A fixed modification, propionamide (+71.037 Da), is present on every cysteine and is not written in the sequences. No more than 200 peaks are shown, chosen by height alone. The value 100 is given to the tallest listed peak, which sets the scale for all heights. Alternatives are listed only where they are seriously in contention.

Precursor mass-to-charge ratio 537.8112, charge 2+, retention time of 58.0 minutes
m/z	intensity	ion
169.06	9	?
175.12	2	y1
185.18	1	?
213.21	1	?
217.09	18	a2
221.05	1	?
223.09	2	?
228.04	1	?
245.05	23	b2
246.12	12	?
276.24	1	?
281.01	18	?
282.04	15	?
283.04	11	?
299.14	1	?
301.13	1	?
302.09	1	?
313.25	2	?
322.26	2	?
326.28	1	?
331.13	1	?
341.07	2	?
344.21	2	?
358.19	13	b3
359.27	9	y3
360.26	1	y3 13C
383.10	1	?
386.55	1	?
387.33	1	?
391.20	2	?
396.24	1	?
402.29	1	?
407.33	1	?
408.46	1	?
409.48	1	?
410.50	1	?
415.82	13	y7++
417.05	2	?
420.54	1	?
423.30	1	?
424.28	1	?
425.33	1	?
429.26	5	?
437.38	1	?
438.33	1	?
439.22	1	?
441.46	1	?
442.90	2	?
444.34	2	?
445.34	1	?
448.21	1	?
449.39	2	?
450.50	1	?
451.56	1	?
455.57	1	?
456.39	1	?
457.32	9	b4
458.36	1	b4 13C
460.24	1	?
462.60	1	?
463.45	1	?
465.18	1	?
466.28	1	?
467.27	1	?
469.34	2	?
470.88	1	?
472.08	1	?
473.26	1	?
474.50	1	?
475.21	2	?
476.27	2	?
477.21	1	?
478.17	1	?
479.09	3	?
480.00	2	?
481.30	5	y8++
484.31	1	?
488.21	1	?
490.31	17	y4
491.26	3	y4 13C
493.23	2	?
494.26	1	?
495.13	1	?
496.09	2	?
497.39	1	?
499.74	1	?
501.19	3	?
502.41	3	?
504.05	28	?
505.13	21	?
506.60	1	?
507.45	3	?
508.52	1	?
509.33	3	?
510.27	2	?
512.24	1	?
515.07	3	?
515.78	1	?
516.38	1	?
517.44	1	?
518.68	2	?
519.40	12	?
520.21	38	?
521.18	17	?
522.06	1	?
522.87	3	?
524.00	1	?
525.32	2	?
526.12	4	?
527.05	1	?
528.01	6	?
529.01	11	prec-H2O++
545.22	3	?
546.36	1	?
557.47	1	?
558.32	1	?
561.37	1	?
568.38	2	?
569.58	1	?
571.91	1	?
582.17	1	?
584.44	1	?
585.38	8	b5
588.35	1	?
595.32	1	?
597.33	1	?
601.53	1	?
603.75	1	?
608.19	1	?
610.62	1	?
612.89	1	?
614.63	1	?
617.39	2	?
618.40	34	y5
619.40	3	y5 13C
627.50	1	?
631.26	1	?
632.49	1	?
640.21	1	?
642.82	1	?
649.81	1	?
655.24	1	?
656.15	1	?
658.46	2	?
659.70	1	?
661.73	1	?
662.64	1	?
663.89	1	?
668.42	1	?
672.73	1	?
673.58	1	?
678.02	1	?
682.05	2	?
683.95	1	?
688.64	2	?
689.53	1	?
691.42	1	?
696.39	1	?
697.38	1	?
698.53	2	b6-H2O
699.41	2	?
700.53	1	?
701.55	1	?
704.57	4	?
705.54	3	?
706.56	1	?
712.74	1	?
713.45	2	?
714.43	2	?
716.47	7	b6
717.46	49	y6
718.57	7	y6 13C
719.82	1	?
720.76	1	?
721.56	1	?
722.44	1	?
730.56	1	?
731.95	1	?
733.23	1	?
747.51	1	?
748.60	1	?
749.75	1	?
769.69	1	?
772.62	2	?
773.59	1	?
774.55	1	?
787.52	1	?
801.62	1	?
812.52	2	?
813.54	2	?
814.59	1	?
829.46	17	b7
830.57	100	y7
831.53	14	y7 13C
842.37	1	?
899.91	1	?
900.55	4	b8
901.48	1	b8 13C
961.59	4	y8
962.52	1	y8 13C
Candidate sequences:
1) IMIVQMLAR (very high)
Mods: none | Molecular formula: C47H87N13O11S2 | Calculated monoisotopic mass: 1073.6089 Da | Intensity explained: 48% | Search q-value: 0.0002 | Measured neutral mass: 1073.608 Da

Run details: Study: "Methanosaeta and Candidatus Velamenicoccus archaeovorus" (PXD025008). Differential ultracentrifugation (10 000 S and 100 S), protein extraction, SDS-PAGE with 10 slices per lane, in-gel trypsin digestion, C18 ZipTip cleanup, Easy-nLC II nano-HPLC with LTQ Orbitrap Velos MS/MS. Sample conditions: run type: fraction series; organism: Methanosaeta and Candidatus Velamenicoccus archaeovorus (enrichment culture); material: cells; medium: methanogenic medium with limonene as carbon source; extract: 10 000 S pellet (10kS cells); fraction: gel slice 02. Digestion of the proteins employed trypsin. Fragmentation was carried out by CID, with LTQ Orbitrap Velos as the instrument. Fragment masses are of low resolution, good to about 0.5 m/z.